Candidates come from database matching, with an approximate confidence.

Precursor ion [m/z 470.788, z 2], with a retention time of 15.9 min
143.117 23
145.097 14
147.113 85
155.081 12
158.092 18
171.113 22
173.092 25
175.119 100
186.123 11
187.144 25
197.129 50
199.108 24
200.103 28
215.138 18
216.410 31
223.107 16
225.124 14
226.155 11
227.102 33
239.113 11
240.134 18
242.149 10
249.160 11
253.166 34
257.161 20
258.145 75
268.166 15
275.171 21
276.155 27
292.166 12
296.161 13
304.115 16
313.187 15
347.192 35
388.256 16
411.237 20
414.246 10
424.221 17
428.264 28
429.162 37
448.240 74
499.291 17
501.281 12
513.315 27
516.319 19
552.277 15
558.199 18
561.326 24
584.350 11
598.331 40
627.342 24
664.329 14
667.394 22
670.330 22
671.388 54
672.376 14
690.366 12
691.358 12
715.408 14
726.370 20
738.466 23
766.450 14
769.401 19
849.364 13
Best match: LRSGVPGVR (prob. 99%)
Chemical formula: C40H73N15O11
Explained intensity: 25%
Precursor neutral mass: 939.561 Da
Matched peaks: 158.09 y1-NH3 | 175.12 y1 | 253.17 b2-NH3 | 257.16 b5^2 | 411.24 y4-NH3 | 414.25 b4 | 428.26 y4 | 513.32 b5 | 584.35 y6 | 667.39 b7 | 671.39 y7 | 738.47 a8 | 766.45 b8

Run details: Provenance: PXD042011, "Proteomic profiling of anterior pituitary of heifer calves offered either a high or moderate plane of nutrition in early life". The sample analysed here came from Bos taurus. Sample details: material: anterior pituitary; time: 21 weeks of age. The enzyme used for digestion was trypsin. Peptides were fragmented with HCD and the spectra were recorded on Q Exactive HF.